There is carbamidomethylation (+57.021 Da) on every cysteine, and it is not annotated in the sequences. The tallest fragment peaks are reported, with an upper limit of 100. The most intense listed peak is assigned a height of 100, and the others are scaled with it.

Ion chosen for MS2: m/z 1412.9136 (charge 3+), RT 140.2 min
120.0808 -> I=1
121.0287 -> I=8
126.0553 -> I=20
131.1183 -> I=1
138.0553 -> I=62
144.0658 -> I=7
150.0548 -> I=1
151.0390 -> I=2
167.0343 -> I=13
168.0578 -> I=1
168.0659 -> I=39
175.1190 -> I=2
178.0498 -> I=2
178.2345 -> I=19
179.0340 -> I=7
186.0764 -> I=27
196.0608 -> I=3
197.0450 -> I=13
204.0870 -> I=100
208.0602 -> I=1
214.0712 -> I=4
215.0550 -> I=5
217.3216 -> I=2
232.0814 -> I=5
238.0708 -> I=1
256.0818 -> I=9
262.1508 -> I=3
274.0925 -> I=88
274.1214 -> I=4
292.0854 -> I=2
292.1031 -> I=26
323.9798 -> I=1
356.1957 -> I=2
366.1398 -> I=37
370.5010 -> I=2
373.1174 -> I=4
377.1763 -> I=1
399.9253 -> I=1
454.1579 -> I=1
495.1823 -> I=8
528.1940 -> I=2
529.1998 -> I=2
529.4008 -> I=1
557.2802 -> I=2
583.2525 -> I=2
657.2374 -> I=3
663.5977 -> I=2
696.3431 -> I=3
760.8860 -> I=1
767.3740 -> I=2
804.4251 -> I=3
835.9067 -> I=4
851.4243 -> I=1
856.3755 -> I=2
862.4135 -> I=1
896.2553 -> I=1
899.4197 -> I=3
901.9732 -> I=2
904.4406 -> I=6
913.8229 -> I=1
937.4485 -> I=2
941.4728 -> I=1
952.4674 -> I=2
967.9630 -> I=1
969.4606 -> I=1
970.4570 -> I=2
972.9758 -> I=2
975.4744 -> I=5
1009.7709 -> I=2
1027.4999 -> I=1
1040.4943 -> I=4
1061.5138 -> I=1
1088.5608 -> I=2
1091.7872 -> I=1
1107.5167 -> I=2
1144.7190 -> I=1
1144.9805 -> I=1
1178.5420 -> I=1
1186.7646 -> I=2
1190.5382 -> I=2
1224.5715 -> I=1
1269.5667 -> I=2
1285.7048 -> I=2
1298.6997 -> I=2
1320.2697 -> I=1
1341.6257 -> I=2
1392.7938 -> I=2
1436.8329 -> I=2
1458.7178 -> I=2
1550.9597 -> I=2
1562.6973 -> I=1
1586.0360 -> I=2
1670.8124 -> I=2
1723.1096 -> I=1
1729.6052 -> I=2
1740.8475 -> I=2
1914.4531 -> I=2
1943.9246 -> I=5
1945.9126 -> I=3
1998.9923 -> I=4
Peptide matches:
1. LCPDCPLLAPLN(+2495.87)DSR: 90%
PTMs: an N-glycan of composition HexNAc4Hex5NeuAc3 on N12 | Precursor error: +4.2 ppm | Bond coverage: 7 of 14 | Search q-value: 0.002 | Taxon: Bos taurus | Stretches of unproven order: L1-C2, P3-L7, P10-N12
Matched peaks: ox HexNAc fragment = 138.0553, ox HexNAc fragment = 144.0658, ox HexNAc-2H2O = 168.0659, y1 = 175.1190, ox HexNAc-H2O = 186.0764, ox HexNAc = 204.0870, y2 = 262.1508, ox NeuAc-H2O = 274.0925, b2 = 274.1214, ox NeuAc = 292.1031, ox HexHexNAc = 366.1398, internal CPD = 373.1174, y3 = 377.1763, ox Hex2HexNAc = 528.1940, internal PDCPL = 583.2525, ox HexHexNAcNeuAc = 657.2374, internal PDCPLL = 696.3431, b7 = 856.3755, b8 = 969.4606, b9 = 1040.4943, Y0 = 1740.8475, Y1 = 1943.9246

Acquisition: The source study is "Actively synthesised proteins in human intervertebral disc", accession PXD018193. This one is from Homo sapiens. Experimental condition: material: annulus fibrosus; clinical group: adolescent idiopathic scoliosis (young, non-degenerated); treatment: ex vivo explant culture with heavy arginine and lysine in hypoxia (1% oxygen); time: 7 days; medium: arginine- and lysine-free alpha-MEM with 10% dialysed FBS, Arg6 and Lys4. Protease for the digest: trypsin. The mass spectrometer used was Orbitrap Fusion Lumos, with HCD as the fragmentation method.